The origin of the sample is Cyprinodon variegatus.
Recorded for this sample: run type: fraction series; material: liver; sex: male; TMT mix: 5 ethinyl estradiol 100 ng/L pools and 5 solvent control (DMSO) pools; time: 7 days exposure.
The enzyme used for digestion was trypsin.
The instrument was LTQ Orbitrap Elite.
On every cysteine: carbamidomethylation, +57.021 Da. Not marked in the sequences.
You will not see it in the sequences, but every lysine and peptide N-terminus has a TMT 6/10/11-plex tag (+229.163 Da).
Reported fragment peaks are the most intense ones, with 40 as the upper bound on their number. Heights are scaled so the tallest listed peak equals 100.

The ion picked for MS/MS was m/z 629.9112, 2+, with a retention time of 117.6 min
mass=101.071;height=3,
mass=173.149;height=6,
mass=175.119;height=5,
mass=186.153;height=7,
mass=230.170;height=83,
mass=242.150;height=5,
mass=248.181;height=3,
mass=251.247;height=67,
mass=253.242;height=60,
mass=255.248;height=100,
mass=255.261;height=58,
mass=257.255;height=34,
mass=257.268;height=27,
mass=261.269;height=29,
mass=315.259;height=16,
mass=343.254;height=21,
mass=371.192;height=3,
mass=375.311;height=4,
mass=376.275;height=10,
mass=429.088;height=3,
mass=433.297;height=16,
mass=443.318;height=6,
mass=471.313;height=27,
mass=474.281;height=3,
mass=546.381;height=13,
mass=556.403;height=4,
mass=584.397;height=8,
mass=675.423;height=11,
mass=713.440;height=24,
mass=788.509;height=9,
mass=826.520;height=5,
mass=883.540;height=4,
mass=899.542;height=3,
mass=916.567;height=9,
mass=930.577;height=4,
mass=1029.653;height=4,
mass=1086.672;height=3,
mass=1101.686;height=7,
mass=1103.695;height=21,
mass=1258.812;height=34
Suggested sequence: LQLELGK, possible, 50%; else LQIELGK, possible, 50%
I/L variants: identical fragment masses.
Neutral mass: 1257.808 Da
Ion assignments, assuming the first: 101.071 imm(Q) | 230.170 cleaved tag | 315.259 a1 | 343.254 b1 | 371.192 int QLE | 376.275 y1 | 433.297 y2 | 443.318 a2 | 471.313 b2 | 546.381 y3 | 556.403 a3 | 584.397 b3 | 675.423 y4 | 713.440 b4 | 788.509 y5 | 826.520 b5 | 883.540 b6 | 899.542 y6-NH3 | 916.567 y6 | 1258.812 parent